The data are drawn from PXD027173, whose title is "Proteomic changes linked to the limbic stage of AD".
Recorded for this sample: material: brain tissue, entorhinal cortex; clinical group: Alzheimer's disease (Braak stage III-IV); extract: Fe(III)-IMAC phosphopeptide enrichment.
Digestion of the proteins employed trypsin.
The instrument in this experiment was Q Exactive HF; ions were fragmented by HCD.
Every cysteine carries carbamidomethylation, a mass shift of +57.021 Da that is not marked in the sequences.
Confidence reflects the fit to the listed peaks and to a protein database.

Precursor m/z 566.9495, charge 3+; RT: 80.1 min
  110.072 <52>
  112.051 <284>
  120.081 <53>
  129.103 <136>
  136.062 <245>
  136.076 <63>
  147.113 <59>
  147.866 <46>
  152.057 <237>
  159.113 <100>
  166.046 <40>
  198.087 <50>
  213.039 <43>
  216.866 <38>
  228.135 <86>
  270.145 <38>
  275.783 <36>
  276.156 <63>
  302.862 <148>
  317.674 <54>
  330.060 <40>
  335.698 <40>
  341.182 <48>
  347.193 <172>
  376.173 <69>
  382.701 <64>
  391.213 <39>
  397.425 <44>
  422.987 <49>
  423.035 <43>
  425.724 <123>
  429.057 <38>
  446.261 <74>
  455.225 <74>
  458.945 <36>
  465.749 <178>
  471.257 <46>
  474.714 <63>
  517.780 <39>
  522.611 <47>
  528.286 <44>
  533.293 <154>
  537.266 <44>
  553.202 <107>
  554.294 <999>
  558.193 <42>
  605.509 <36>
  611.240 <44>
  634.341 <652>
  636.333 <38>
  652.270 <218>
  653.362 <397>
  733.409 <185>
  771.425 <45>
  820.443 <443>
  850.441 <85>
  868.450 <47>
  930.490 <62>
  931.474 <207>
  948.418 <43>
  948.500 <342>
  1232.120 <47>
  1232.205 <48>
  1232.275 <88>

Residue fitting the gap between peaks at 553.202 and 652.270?
The two peaks differ by 99.068; this matches valine (V), residue mass 99.068.

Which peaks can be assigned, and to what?
147.113 is y_1; 276.156 is y_2; 347.193 is y_3; 446.261 is y_4; 533.293 is y_5; 634.341 is y_6; 317.674 is y_6^2+; 733.409 is y_7; 820.443 is y_8; 948.500 is y_9; 553.202 is b_4; 652.270 is b_5; 376.173 is b_6^2+; 129.103 is y_1-H2O; 930.490 is y_9-H2O; 931.474 is y_9-NH3; 465.749 is y_9-H2O^2+; 341.182 is b_3-H3PO4; 455.225 is b_4-H3PO4; 554.294 is b_5-H3PO4; 653.362 is b_6-H3PO4; 391.213 is b_7-H3PO4^2+; 868.450 is b_8-H3PO4; 948.418 is b_8-H2O; 474.714 is b_8-H2O^2+; 228.135 is int(VQ); 471.257 is int(KENV)

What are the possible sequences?
T[+79.9663]KENVVQSVTSVAEK
Estimated confidence: firm, 99%

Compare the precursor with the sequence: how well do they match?
Using the theoretical m/z of 566.9485, one obtains an error of +1.7 ppm.

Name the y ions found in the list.
y1, y2, y3, y4, y5, y6, y7, y8 and y9.

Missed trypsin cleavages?
1 altogether: after K2.

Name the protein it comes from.
Gamma-synuclein (SNCG, O76070), residues 44 to 58.